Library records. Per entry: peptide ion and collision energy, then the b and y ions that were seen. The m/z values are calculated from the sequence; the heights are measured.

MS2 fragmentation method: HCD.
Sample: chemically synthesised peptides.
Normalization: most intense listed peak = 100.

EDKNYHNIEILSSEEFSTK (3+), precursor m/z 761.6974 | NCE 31
1) 147.11 | 53 y1
2) 335.19 | 22 y3
3) 394.17 | 11 b6^2
4) 451.19 | 28 b7^2
5) 482.26 | 21 y4
6) 507.74 | 11 b8^2
7) 572.26 | 44 b9^2
8) 611.30 | 17 y5
9) 628.80 | 12 b10^2
10) 740.35 | 30 y6
11) 787.34 | 20 b6
12) 817.41 | 10 y14^2
13) 827.38 | 36 y7
14) 914.41 | 100 y8
15) 1014.46 | 22 b8
16) 1027.49 | 60 y9
17) 1140.58 | 25 y10
18) 1143.51 | 14 b9
19) 1256.59 | 13 b10
20) 1269.62 | 22 y11

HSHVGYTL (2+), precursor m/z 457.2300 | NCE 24
1) 132.10 | 18 y1
2) 225.10 | 3 b2
3) 233.15 | 58 y2
4) 259.63 | 7 b5^2
5) 341.16 | 37 b6^2
6) 362.16 | 6 b3
7) 391.68 | 100 b7^2
8) 396.21 | 4 y3
9) 453.23 | 2 y4
10) 461.23 | 19 b4
11) 518.25 | 19 b5
12) 552.30 | 4 y5
13) 681.31 | 56 b6
14) 776.39 | 6 y7
15) 782.36 | 17 b7

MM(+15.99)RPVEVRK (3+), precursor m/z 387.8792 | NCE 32
1) 147.11 | 36 y1
2) 201.64 | 10 y3^2
3) 218.10 | 8 b3^2
4) 303.21 | 12 y2
5) 364.23 | 25 y6^2
6) 402.28 | 76 y3
7) 435.18 | 9 b3
8) 442.28 | 51 y7^2
9) 515.79 | 100 y8^2
10) 531.32 | 48 y4
11) 630.39 | 11 y5
12) 727.45 | 54 y6

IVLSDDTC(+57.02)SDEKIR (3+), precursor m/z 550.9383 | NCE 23
1) 175.12 | 1 y1
2) 213.16 | 29 b2
3) 273.17 | 1 y4^2
4) 288.20 | 1 y2
5) 326.24 | 2 b3
6) 374.20 | 1 y6^2
7) 413.28 | 1 b4
8) 416.30 | 1 y3
9) 454.22 | 1 y7^2
10) 504.74 | 2 y8^2
11) 528.30 | 1 b5
12) 562.26 | 3 y9^2
13) 619.77 | 6 y10^2
14) 643.33 | 1 b6
15) 660.37 | 1 y5
16) 663.29 | 26 y11^2
17) 719.83 | 100 y12^2
18) 747.40 | 1 y6
19) 769.36 | 10 y13^2
20) 907.43 | 1 y7
21) 1008.48 | 1 y8
22) 1123.50 | 1 y9
23) 1238.53 | 1 y10
24) 1325.56 | 1 y11

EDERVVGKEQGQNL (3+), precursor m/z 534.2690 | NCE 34
1) 132.10 | 100 y1
2) 245.08 | 11 b2
3) 246.14 | 54 y2
4) 265.61 | 1 b4^2
5) 364.68 | 1 b6^2
6) 374.12 | 1 b3
7) 374.20 | 2 y3
8) 457.24 | 2 b8^2
9) 521.76 | 17 b9^2
10) 530.22 | 28 b4
11) 559.28 | 2 y5
12) 585.79 | 22 b10^2
13) 614.30 | 81 b11^2
14) 629.29 | 52 b5
15) 678.33 | 26 b12^2
16) 728.36 | 96 b6
17) 735.35 | 57 b13^2
18) 785.38 | 38 b7
19) 873.44 | 10 y8
20) 913.47 | 18 b8
21) 1042.52 | 11 b9
22) 1170.57 | 3 b10
23) 1227.60 | 2 b11

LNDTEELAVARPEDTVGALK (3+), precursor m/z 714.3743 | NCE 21
1) 147.11 | 9 y1
2) 228.13 | 42 b2
3) 244.17 | 6 y5^2
4) 343.16 | 18 b3
5) 444.21 | 8 b4
6) 543.30 | 14 y10^2
7) 573.25 | 6 b5
8) 578.82 | 23 y11^2
9) 606.81 | 15 b11^2
10) 628.35 | 21 y12^2
11) 663.87 | 27 y13^2
12) 720.41 | 25 y14^2
13) 784.94 | 45 y15^2
14) 849.46 | 37 y16^2
15) 899.98 | 33 y17^2
16) 929.49 | 13 y9
17) 957.49 | 100 y18^2
18) 1014.52 | 35 y19^2

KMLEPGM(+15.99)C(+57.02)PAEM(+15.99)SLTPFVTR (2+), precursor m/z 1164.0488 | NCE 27
1) 175.12 | 18 y1
2) 276.17 | 11 y2
3) 502.27 | 85 b4
4) 619.36 | 66 y5
5) 720.40 | 26 y6
6) 913.42 | 100 y16^2
7) 920.52 | 12 y8
8) 963.41 | 12 b8
9) 977.94 | 13 y17^2
10) 1034.48 | 16 y18^2
11) 1067.56 | 19 y9
12) 1364.69 | 31 y12
13) 1524.72 | 13 y13
14) 1825.83 | 48 y16

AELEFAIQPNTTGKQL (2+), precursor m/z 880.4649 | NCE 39
1) 132.10 | 3 y1
2) 201.09 | 100 b2
3) 260.16 | 11 y2
4) 314.17 | 38 b3
5) 443.21 | 13 b4
6) 445.28 | 12 y4
7) 546.32 | 7 y5
8) 590.28 | 5 b5
9) 647.37 | 5 y6
10) 661.32 | 4 b6
11) 761.42 | 3 y7
12) 858.47 | 20 y8
13) 986.53 | 1 y9
14) 1099.61 | 1 y10
15) 1170.65 | 2 y11

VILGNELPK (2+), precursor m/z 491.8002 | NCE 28
1) 147.11 | 1 y1
2) 213.16 | 36 b2
3) 244.17 | 12 y2
4) 326.24 | 2 b3
5) 357.25 | 2 y3
6) 385.72 | 7 y7^2
7) 442.27 | 3 y8^2
8) 486.29 | 1 y4
9) 600.34 | 2 y5
10) 626.35 | 1 b6
11) 657.36 | 28 y6
12) 739.43 | 1 b7
13) 770.44 | 100 y7
14) 883.52 | 7 y8

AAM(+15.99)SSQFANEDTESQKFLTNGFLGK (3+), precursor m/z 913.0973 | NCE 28
1) 143.08 | 18 b2
2) 147.11 | 5 y1
3) 204.13 | 22 y2
4) 290.12 | 49 b3
5) 317.22 | 20 y3
6) 377.15 | 21 b4
7) 464.18 | 11 b5
8) 464.29 | 4 y4
9) 521.31 | 9 y5
10) 562.83 | 4 y10^2
11) 592.24 | 12 b6
12) 635.35 | 9 y6
13) 670.37 | 7 y12^2
14) 734.89 | 4 y13^2
15) 736.40 | 27 y7
16) 739.31 | 16 b7
17) 785.42 | 14 y14^2
18) 810.35 | 5 b8
19) 842.93 | 15 y15^2
20) 849.48 | 20 y8
21) 907.45 | 34 y16^2
22) 964.47 | 52 y17^2
23) 996.55 | 23 y9
24) 999.99 | 84 y18^2
25) 1073.53 | 100 y19^2
26) 1124.65 | 7 y10
27) 1137.56 | 35 y20^2
28) 1181.07 | 49 y21^2
29) 1224.59 | 78 y22^2
30) 1298.11 | 9 y23^2
31) 1339.74 | 8 y12
32) 1569.83 | 3 y14

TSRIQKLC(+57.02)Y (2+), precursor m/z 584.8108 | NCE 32
1) 182.08 | 18 y1
2) 189.09 | 3 b2
3) 342.11 | 100 y2
4) 345.19 | 11 b3
5) 357.72 | 6 b6^2
6) 414.26 | 32 b7^2
7) 455.20 | 11 y3
8) 458.27 | 10 b4
9) 494.27 | 56 b8^2
10) 583.29 | 13 y4
11) 586.33 | 48 b5
12) 711.35 | 5 y5
13) 714.43 | 69 b6
14) 824.43 | 6 y6
15) 827.51 | 87 b7

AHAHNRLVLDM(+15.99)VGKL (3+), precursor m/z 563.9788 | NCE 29
1) 132.10 | 3 y1
2) 209.10 | 20 b2
3) 260.20 | 3 y2
4) 280.14 | 6 b3
5) 317.22 | 3 y3
6) 344.18 | 2 b6^2
7) 400.72 | 3 b7^2
8) 416.29 | 1 y4
9) 417.20 | 1 b4
10) 450.25 | 6 b8^2
11) 506.79 | 2 b9^2
12) 563.32 | 10 y5
13) 564.31 | 100 b10^2
14) 637.37 | 2 y11^2
15) 637.82 | 15 b11^2
16) 678.35 | 2 y6
17) 687.36 | 6 b12^2
18) 705.90 | 7 y12^2
19) 715.87 | 10 b13^2
20) 741.42 | 21 y13^2
21) 779.92 | 1 b14^2
22) 791.43 | 2 y7
23) 899.50 | 2 b8
24) 1012.58 | 1 b9

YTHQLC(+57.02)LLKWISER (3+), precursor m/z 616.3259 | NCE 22
1) 175.12 | 40 y1
2) 265.12 | 18 b2
3) 391.19 | 21 y3
4) 402.18 | 20 b3
5) 402.18 | 20 b6^2
6) 409.73 | 19 y6^2
7) 504.28 | 23 y4
8) 579.31 | 31 b9^2
9) 659.37 | 32 y10^2
10) 672.35 | 22 b10^2
11) 690.36 | 64 y5
12) 723.40 | 74 y11^2
13) 791.93 | 100 y12^2
14) 842.45 | 15 y13^2
15) 1029.52 | 31 b8